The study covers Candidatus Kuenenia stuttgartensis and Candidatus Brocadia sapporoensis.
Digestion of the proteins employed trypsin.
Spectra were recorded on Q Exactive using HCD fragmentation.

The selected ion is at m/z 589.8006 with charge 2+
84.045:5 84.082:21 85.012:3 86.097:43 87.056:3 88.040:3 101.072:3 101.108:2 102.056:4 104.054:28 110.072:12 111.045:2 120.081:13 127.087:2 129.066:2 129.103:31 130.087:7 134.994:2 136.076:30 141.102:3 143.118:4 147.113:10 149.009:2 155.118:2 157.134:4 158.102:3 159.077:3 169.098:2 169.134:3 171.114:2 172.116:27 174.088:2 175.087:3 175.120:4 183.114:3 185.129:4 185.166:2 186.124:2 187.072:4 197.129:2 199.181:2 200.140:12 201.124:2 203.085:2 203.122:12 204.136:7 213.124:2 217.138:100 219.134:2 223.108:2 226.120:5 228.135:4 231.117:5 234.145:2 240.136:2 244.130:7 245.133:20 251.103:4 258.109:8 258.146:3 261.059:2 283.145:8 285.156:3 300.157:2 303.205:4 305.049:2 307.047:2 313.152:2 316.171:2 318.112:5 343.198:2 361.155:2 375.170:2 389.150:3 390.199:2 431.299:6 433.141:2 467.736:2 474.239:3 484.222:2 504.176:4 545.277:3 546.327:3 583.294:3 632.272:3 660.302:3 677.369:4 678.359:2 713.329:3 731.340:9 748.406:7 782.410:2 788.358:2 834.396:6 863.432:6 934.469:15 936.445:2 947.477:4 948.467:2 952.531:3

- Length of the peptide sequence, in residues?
  The peptide has 11 residues.

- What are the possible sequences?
  * MIADAMDKVGK (99%)

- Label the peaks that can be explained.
  y1 147.113 | y2 204.136 | y3 303.205 | y4 431.299 | y5 546.327 | y6 677.369 | y7 748.406 | y8 863.432 | y9 934.469 | y9^2 467.736 | b2 245.133 | b3 316.171 | y1-H2O 129.103 | y1-NH3 130.087 | y2-H2O 186.124 | b5-H2O 484.222 | a2 217.138 | int(IA-CO) 157.134 | int(AD-CO) 159.077 | int(IA) 185.129 | int(AD) 187.072 | int(AM) 203.085 | int(DK) 244.130 | int(ADA) 258.109 | int(IAD) 300.157 | int(DAM) 318.112 | int(DKV) 343.198 | int(MDK) 375.170 | int(ADAM) 389.150 | int(DAMD) 433.141 | int(MDKV) 474.239 | Imm-K-NH3 84.082 | Imm-L/I 86.097 | Imm-D 88.040 | Imm-K 101.108 | Imm-M 104.054

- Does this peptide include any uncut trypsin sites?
  1 altogether: after K8.

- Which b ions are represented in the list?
  b2 and b3.

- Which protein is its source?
  Chaperonin GroEL (groEL_3, A0A2C9CFG1, Kuenenia stuttgartiensis), residues 160 to 170 (shared; other genes: 1).